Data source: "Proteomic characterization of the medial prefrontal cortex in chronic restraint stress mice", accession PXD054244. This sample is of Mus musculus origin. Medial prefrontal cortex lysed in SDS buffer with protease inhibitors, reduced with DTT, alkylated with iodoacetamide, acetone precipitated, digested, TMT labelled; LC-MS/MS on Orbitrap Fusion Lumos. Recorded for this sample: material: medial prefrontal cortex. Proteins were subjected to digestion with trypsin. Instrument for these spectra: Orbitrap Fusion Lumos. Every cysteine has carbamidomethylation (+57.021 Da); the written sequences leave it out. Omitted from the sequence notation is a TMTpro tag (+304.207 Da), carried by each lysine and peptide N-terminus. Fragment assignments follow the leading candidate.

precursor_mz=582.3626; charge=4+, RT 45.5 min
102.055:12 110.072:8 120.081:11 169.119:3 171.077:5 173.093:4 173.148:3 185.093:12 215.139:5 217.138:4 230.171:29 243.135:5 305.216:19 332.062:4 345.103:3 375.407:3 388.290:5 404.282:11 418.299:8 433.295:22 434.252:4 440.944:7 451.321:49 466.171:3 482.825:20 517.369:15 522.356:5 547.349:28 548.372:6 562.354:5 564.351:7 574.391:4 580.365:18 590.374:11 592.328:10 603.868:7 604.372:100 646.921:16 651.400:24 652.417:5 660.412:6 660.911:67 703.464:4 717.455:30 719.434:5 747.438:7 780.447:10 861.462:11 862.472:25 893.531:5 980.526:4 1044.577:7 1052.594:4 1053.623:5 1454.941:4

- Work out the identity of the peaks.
  imm(E) (102.055), LE-28 internal (215.139), LE internal (243.135), cleaved tag (305.216), b_2^2+ (433.295), y_1 (451.321), b_3^2+ (482.825), b_4^2+ (547.349), y_2-18 (562.354), y_2 (580.365), b_5^2+ (604.372), y_3 (651.400), b_6^2+ (660.911), b_7^2+ (717.455), y_4 (780.447), y_5 (893.531)

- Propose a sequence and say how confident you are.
  QKVENLLLEAEK
P(correct): 99%

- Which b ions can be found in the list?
  b2, b3, b4, b5, b6 and b7.